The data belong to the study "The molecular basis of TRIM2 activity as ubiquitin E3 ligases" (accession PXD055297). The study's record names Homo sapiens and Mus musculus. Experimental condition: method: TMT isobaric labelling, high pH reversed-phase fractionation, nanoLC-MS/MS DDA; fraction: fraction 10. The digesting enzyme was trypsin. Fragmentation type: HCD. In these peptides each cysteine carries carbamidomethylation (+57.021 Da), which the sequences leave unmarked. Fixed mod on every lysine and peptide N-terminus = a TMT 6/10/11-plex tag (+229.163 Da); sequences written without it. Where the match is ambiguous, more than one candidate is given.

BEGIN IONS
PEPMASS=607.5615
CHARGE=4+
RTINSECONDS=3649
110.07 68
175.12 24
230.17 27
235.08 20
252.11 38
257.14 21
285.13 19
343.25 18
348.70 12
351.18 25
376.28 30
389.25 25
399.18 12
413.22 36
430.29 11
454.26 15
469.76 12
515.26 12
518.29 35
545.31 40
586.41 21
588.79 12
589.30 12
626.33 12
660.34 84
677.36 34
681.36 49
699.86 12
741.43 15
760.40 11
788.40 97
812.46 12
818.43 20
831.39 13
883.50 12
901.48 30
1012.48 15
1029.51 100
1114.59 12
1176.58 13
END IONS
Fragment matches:
175.12 y1 +R
389.25 y3 +LT
518.29 y4 +E
681.36 y5 +Y
1029.51 y8 +PNH
515.26 y8++
1176.58 y9 +F
588.79 y9++
343.25 b1 +L
430.29 b2 +S
545.31 b3 +D
660.34 b4 +D
788.40 b5 +Q
901.48 b6 +I
1114.59 b8 +VN
626.33 b9++ +H
699.86 b10++ +F
1012.48 y8-NH3
760.40 a5
252.11 internal NH
257.14 internal HF-CO
285.13 internal HF
351.18 internal VNH
399.18 internal NHF
110.07 imm H
230.17 tag ion
589.30 y9++ iso1
Peptide call: LSDDQIVNHFPNHYELTR
Conf.: 99%
Also possible: -
Order taken from the database: V7-N8, P11-H13, L16-T17